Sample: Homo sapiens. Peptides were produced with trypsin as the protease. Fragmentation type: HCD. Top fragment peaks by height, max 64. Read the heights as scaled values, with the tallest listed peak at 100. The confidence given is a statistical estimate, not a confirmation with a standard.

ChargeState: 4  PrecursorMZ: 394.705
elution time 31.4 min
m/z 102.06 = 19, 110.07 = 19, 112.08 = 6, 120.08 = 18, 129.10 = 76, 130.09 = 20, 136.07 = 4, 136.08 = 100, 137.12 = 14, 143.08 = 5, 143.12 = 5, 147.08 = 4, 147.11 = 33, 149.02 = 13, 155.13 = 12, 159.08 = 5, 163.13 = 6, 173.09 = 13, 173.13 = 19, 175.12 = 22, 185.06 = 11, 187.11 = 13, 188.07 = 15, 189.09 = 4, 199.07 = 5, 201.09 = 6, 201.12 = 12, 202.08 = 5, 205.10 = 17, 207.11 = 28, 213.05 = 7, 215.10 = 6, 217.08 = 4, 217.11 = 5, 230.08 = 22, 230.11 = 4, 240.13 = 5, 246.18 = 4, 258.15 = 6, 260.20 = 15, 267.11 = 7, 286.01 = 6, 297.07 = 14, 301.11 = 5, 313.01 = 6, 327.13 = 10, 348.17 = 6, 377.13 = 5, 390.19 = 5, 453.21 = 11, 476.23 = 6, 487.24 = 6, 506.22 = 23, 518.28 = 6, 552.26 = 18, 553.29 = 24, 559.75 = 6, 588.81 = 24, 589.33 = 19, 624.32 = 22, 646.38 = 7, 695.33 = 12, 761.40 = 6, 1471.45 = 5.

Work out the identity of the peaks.
m/z 147.11: y1
m/z 260.20: y2
m/z 518.28: y4
m/z 646.38: y5
m/z 761.40: y6
m/z 553.29: y9^2+
m/z 588.81: y10^2+
m/z 624.32: y11^2+
m/z 215.10: b2
m/z 129.10: y1-18
m/z 130.09: y1-17
m/z 187.11: a2
m/z 230.11: internal AAS
m/z 301.11: internal DNA
m/z 102.06: immonium E

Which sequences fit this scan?
VDNAASEKN[Deamidated]KEELK
Confidence: confident

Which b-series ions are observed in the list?
b2.

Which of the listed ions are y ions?
y1, y2, y4, y5, y6, y9, y10 and y11.

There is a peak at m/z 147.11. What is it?
m/z: 147.11 | Ion: y1 | Description: the last residue (K), charge 1+

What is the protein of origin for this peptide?
Cleavage stimulation factor subunit 2 (CSTF2, P33240), residues 89 to 102; number of other genes with the same peptide: 1.